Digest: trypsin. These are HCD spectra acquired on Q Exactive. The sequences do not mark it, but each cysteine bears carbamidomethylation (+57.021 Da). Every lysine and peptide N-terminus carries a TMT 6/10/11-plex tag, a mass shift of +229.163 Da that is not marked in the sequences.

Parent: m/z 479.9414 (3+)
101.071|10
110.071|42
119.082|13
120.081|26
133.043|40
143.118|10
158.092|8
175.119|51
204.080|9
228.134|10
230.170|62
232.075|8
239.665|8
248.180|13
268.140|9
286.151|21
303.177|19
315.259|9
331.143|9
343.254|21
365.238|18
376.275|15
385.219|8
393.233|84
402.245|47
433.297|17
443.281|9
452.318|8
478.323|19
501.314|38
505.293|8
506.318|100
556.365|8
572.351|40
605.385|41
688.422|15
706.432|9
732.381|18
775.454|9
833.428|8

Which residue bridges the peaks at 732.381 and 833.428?
The separation is 101.047, consistent with threonine (T) at residue mass 101.048.

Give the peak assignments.
175.119 → y1
303.177 → y2
402.245 → y3
501.314 → y4
572.351 → y5
732.381 → y6
833.428 → y7
393.233 → b1
506.318 → b2
605.385 → b3
706.432 → b4
158.092 → y1-NH3
286.151 → y2-NH3
385.219 → y3-NH3
688.422 → b4-H2O
365.238 → a1
478.323 → a2
204.080 → CA-CO internal
228.134 → VQ internal
232.075 → CA internal
331.143 → CAV internal
101.071 → immonium Q
133.043 → immonium C(cam)
230.170 → whole tag

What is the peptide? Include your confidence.
YIVTCAVVQR
Estimated probability: 0.99

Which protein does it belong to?
Dynein light chain Tctex-type 3 (Dynlt3, P56387), residues 64 to 73.

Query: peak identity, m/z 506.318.
m/z 506.318 corresponds to b2, i.e. the first 2 residues (YI), charge 1+.

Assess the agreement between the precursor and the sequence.
With a calculated m/z of 479.9410, the error comes to +0.8 ppm.

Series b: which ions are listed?
b1, b2, b3 and b4.